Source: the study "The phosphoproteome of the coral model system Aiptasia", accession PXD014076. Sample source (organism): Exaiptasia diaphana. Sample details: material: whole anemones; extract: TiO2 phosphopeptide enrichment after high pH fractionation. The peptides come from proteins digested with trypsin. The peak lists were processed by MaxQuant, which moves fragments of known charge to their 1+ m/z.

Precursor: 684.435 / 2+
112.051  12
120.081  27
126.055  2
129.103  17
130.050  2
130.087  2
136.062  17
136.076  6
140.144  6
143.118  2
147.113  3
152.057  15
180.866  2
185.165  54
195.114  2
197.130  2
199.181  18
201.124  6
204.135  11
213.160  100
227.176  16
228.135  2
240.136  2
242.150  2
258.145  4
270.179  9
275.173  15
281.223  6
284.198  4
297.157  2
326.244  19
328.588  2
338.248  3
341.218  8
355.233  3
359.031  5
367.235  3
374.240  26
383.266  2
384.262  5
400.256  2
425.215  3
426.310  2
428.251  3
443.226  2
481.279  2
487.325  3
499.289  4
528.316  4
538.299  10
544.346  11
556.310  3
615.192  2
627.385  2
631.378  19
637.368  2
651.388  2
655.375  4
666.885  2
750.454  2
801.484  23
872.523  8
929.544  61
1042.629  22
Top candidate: VLILGAGLSGIVAGK
Conf.: firm, 99%
Next best: nothing close
Explained intensity: 72%; Backbone bonds with an ion: 12 of 14; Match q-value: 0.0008; Precursor neutral mass: 1366.855 Da; Order taken from the database: V1-L2, G7-L8
Labelled peaks: 147.113: y1 +K; 204.135: y2 +G; 275.173: y3 +A; 374.240: y4 +V; 487.325: y5 +I; 544.346: y6 +G; 631.378: y7 +S; 801.484: y9 +GL; 872.523: y10 +A; 929.544: y11 +G; 1042.629: y12 +L; 213.160: b2 +VL; 326.244: b3 +I; 129.103: y1-H2O; 130.087: y1-NH3; 258.145: y3-NH3; 428.251: y10-NH3²⁺; 185.165: a2; 199.181: int(LI-CO); 201.124: int(LS); 227.176: int(LI); 228.135: int(VAG); 242.150: int(LGA); 284.198: int(ILG); 341.218: int(GIVA); 355.233: int(ILGA)